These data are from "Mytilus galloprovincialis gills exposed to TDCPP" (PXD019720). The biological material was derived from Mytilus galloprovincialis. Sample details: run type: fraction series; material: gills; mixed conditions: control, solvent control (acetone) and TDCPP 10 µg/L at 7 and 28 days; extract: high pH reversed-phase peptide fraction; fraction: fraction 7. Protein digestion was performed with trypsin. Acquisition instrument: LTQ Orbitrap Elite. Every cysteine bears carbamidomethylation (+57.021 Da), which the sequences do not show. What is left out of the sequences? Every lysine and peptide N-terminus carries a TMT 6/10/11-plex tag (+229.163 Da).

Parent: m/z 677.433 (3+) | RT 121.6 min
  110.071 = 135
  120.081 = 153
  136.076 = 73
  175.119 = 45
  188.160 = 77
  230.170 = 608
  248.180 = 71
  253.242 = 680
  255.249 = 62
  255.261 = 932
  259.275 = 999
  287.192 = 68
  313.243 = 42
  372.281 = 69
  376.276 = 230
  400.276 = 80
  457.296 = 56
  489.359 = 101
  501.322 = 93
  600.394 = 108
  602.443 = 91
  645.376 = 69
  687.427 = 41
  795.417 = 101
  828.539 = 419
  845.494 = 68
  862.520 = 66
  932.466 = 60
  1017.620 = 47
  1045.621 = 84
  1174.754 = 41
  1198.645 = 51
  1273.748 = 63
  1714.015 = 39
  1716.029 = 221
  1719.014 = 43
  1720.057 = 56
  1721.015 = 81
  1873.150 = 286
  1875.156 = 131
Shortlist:
1) GLTVSGTKPELLK, 0.99
Calculated monoisotopic mass: 2029.2756 Da
Explained intensity: 29%
Backbone bonds with an ion: 10 of 12
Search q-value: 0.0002
Neutral mass: 2029.277 Da
Residues whose order the peaks leave open: G6-T7, P9-E10
Identified fragments: 376.28 y1; 489.36 y2; 602.44 y3; 828.54 y5; 287.19 b1; 400.28 b2; 501.32 b3; 600.39 b4; 687.43 b5; 845.49 b7; 372.28 a2; 230.17 tag ion